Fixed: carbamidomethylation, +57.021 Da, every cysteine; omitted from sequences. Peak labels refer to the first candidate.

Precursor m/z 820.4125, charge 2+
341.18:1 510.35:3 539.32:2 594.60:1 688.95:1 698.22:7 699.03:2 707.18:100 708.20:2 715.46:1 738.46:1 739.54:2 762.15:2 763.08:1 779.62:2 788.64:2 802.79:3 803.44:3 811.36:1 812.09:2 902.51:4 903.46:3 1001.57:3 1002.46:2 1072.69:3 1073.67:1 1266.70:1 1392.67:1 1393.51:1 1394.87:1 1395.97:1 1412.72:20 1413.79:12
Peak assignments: 510.35 y4, 739.54 y6, 902.51 y7, 1001.57 y8, 1072.69 y9, 1412.72 y12, 707.18 y12++, 738.46 b7, 762.15 y13-H2O++, 903.46 y7 13C, 1073.67 y9 13C, 1413.79 y12 13C
Top hit: VQPNEAVYTKMMTK, 0.99
Mods: none
Molecular formula: C71H118N18O22S2
Theoretical neutral mass: 1638.8109 Da
Precursor error: -0.3 ppm
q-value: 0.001
From protein: Glucose-6-phosphate 1-dehydrogenase (G6PD, P11413)
Protein positions: 394-407
Species: Homo sapiens
Order not fixed by the main ion series: V1-Q2, P3-E5, T9-K10, M11-K14

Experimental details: Organism: Homo sapiens. Experimental condition: strain: HEK293T; material: Flag-immunopurified G6PD from cells; genotype: G6PD site-specific acetyl-lysine K408; extract: in-gel trypsin digest of G6PD band. Digestion enzyme: trypsin. Peptides were fragmented with CID and the spectra were recorded on LTQ Orbitrap. Fragment masses are of low resolution, good to about 0.5 m/z.